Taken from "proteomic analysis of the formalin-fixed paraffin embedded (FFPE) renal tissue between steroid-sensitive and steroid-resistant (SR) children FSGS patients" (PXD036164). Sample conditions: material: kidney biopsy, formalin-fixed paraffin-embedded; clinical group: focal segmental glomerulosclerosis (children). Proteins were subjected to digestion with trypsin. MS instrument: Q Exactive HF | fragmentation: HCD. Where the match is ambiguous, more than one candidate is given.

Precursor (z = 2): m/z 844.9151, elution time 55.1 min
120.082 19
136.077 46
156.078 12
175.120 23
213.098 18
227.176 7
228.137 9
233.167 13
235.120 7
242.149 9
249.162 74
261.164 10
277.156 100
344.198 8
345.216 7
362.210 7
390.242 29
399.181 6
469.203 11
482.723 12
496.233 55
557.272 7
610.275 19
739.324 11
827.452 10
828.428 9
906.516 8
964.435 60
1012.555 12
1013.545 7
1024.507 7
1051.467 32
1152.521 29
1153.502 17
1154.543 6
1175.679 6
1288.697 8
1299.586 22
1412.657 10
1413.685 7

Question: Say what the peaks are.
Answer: 156.078 [y1] | 213.098 [y2] | 399.181 [y3] | 496.233 [y4] | 610.275 [y5] | 739.324 [y6] | 964.435 [y8] | 482.723 [y8++] | 1051.467 [y9] | 1152.521 [y10] | 1299.586 [y11] | 1412.657 [y12] | 277.156 [b2] | 390.242 [b3] | 249.162 [a2] | 227.176 [internal-LL] | 233.167 [internal-LF-CO] | 261.164 [internal-LF] | 344.198 [internal-LFT-H2O] | 362.210 [internal-LFT] | 120.082 [imm. F] | 136.077 [imm. Y]

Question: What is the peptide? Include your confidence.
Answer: YLLFTSPQENPWGH
Conf.: 99%
Runners-up: nothing close